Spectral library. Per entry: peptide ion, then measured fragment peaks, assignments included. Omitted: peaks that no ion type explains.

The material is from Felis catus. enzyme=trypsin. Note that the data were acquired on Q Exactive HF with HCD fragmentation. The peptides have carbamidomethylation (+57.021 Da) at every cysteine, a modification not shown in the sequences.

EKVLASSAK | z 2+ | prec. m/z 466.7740
72.0816: I = 8 <imm V>;
84.0452: I = 1 <imm E-H2O>;
84.0815: I = 48 <imm K-NH3>;
86.0971: I = 9 <imm L/I>;
101.1079: I = 4 <imm K>;
102.0555: I = 3 <a1>;
129.1024: I = 100 <y1-H2O>;
130.0864: I = 11 <y1-NH3>;
147.1127: I = 18 <y1>;
185.1651: I = 2 <internal-VL-CO>;
200.1384: I = 1 <y2-H2O>;
213.1595: I = 5 <internal-VL>;
218.1489: I = 7 <y2>;
240.1341: I = 32 <b2-H2O>;
258.1445: I = 6 <b2>;
305.1818: I = 7 <y3>;
339.2041: I = 11 <b3-H2O>;
357.2141: I = 7 <b3>;
392.2144: I = 12 <y4>;
402.2514: I = 3 <y8++>;
452.2868: I = 2 <b4-H2O>;
457.7647: I = 2 <precursor-H2O++>;
463.2516: I = 17 <y5>;
576.3369: I = 22 <y6>;
675.4035: I = 17 <y7>
Confidence: near certain